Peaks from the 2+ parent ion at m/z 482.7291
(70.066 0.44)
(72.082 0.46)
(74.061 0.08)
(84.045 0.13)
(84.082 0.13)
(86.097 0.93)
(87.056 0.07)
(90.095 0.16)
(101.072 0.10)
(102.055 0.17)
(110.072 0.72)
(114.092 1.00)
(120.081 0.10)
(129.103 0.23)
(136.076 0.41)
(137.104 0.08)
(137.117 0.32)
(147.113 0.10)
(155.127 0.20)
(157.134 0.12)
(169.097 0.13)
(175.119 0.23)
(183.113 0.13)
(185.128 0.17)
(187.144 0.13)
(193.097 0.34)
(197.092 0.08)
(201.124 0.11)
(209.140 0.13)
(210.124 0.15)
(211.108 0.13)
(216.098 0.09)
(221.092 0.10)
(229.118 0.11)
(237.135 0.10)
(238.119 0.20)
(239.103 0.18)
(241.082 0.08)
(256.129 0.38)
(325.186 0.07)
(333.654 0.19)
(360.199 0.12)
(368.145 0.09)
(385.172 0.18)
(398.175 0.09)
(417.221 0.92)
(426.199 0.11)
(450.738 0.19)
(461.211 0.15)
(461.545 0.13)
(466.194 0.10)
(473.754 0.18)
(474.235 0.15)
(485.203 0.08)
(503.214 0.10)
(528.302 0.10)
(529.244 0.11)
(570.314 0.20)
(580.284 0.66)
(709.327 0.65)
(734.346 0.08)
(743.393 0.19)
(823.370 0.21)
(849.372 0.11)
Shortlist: {"[+42.0106]-VNEYGGQR": "medium, 70%"}
Precursor neutral mass: 963.444 Da
Peaks accounted for:
mz,ion
72.082,imm(V)
84.045,imm(E-H2O)
87.056,imm(N)
101.072,imm(Q)
102.055,imm(E)
114.092,a(1)+
136.076,imm(Y)
175.119,y(1)+
193.097,internal YG-CO
221.092,internal YG
238.119,b(2)-H2O+
239.103,b(2)-NH3+
256.129,b(2)+
360.199,y(3)+
368.145,b(3)-NH3+
385.172,b(3)+
417.221,y(4)+
580.284,y(5)+
709.327,y(6)+
823.370,y(7)+

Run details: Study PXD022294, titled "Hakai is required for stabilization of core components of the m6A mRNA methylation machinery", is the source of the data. Species: Drosophila melanogaster. Conditions of this sample: strain: S2R+; material: cells; silac mix: Hakai knockdown (heavy) vs lacZ control knockdown (light), forward. The digest was prepared with trypsin. The fragmentation method was HCD, and the measurements were made on Q Exactive Plus.